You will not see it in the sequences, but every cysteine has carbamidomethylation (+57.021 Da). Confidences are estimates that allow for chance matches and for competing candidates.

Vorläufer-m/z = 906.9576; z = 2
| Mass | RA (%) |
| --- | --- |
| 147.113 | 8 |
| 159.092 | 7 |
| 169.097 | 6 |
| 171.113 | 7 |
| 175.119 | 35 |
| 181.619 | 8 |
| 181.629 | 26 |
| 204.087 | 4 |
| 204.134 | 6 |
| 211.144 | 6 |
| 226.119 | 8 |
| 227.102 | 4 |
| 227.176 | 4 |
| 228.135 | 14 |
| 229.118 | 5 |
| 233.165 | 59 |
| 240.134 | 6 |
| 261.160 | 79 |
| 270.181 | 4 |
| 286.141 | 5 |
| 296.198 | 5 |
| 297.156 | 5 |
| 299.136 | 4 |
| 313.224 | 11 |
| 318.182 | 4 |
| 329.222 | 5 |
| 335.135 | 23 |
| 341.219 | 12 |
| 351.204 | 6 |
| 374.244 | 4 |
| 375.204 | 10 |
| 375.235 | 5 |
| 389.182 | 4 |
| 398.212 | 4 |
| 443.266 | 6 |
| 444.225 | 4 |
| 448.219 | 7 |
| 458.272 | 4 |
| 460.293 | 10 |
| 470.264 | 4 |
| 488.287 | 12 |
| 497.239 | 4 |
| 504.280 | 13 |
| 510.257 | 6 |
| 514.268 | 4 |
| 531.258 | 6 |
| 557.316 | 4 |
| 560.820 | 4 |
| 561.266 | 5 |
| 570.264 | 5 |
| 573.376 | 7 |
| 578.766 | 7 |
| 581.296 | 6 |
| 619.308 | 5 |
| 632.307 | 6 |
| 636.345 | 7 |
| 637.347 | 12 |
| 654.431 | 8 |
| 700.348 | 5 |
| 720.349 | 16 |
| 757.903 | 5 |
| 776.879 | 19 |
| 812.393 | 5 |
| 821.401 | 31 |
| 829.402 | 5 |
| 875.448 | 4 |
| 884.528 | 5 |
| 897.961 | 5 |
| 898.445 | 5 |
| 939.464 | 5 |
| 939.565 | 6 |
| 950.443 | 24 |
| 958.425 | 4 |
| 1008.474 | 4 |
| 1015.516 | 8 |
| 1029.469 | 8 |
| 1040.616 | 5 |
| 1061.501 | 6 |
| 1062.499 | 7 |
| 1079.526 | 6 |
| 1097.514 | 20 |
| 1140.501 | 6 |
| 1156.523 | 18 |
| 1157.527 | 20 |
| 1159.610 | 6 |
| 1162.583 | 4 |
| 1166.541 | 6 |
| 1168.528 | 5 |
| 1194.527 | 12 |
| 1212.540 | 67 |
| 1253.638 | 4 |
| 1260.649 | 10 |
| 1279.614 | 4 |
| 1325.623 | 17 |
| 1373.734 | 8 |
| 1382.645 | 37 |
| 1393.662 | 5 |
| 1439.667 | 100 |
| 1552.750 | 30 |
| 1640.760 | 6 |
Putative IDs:
* LFIGGLS(fo)FETTDESLR	90%
Molecular formula: C81H125N19O28
Calculated mass: 1811.8941 Da
Precursor mass error: +3.6 ppm
Matched intensity: 58%
Backbone bonds with an ion: 13 of 15
Order not shown by the fragments: L1-F2, S14-L15
Fragment annotation: 171.11 = internal IG | 175.12 = y1 | 228.14 = internal IGG | 229.12 = internal LS(fo) | 233.17 = a2 | 261.16 = b2 | 286.14 = internal GLS(fo) | 318.18 = internal FIG | 341.22 = internal IGGL | 374.24 = b3 | 375.20 = internal FIGG | 375.24 = y3 | 460.29 = a5 | 488.29 = b5 | 504.28 = y4 | 619.31 = y5 | 720.35 = y6 | 776.88 = y14++ | 821.40 = y7 | 898.45 = prec-NH3++ | 950.44 = y8 | 1097.51 = y9 | 1194.53 = y10-H2O | 1212.54 = y10 | 1325.62 = y11 | 1382.65 = y12 | 1439.67 = y13 | 1552.75 = y14

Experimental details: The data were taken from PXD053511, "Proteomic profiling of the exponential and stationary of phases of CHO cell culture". Material from Cricetulus griseus was analysed. Recorded for this sample: strain: CHO-K1GS (non-antibody producing); material: cell pellet; medium: CD FortiCHO with 4 mM L-glutamine; treatment: cycloheximide before harvest; dose: 100 µg/ml for 5 min; time: 96 h (exponential phase). Proteins were cut into peptides with trypsin. These are HCD spectra acquired on Orbitrap Eclipse.